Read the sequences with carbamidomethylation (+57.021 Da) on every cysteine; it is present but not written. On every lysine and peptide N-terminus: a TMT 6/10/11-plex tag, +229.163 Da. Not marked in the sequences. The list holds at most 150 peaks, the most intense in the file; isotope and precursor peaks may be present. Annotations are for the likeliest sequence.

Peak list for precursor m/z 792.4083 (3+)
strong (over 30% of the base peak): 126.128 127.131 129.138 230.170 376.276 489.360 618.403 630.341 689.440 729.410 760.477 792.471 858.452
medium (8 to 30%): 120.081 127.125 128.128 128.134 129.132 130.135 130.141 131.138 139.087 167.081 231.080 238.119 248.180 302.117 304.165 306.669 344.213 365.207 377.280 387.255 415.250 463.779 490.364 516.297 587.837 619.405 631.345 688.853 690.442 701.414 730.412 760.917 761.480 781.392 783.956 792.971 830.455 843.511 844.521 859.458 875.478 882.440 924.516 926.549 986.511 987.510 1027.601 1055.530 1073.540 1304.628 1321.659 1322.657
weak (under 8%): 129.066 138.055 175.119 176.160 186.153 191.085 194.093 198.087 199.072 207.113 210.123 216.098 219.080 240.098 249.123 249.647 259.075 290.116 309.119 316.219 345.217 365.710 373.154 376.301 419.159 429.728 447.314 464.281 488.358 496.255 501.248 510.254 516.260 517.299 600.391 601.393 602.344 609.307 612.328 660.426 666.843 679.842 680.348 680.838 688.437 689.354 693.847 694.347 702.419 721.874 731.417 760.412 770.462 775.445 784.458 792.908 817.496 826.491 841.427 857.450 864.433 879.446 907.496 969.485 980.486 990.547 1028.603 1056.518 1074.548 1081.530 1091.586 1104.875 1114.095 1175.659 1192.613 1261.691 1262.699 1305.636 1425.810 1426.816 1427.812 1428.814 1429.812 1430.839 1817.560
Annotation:
120.081  immonium F
126.128  reporter ion
127.125  reporter ion
127.131  reporter ion
128.128  reporter ion
128.134  reporter ion
129.132  reporter ion
129.138  reporter ion
130.135  reporter ion
130.141  reporter ion
131.138  reporter ion
191.085  M[Oxidation]A-CO internal
198.087  TN-H2O internal
216.098  TN internal
219.080  M[Oxidation]A internal
230.170  cleaved tag
290.116  M[Oxidation]AA internal
316.219  a1
344.213  b1
345.217  b1+i
376.276  y1
377.280  y1+i
387.255  a2
415.250  b2
419.159  M[Oxidation]AAE internal
489.360  y2
490.364  y2+i
516.297  b3
517.299  b3+i
600.391  y3-H2O
601.393  y3-H2O+i
602.344  a4
612.328  b4-H2O
618.403  y3
619.405  y3+i
630.341  b4
631.345  b4+i
689.440  y4
690.442  y4+i
701.414  a5
702.419  a5+i
729.410  b5
730.412  b5+i
731.417  b5+2i
760.477  y5
761.480  y5+i
830.455  a6
841.427  b6-NH3
843.511  y6-CH4SO
844.521  y6-CH4SO+i
858.452  b6
859.458  b6+i
864.433  y13-H2O²⁺
969.485  b7-NH3
986.511  b7
987.510  b7+i
990.547  y7-H2O
1055.530  b8-H2O
1056.518  b8-NH3
1073.540  b8
1074.548  b8+i
Suggested sequence: NATNVEQSFM[Oxidation]TM[Oxidation]AAEIK
Chance of being right: 0.90
Formula: C95[13C]8H169N23[15N]2O34S2; Precursor error: +4.9 ppm; Explained intensity: 69%; Cleavages seen: 13 of 16; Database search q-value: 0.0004; Organism: Homo sapiens; Residues the ladder does not order: F9-M12

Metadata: This sample is of Homo sapiens origin. The sample: material: lung tissue; clinical group: never-smoker lung adenocarcinoma without EGFR or ALK alteration; extract: tryptic peptides, high-pH reversed-phase fraction, global proteome; fraction: 20. Protein digestion was performed with trypsin. Which instrument and fragmentation? Q Exactive and HCD.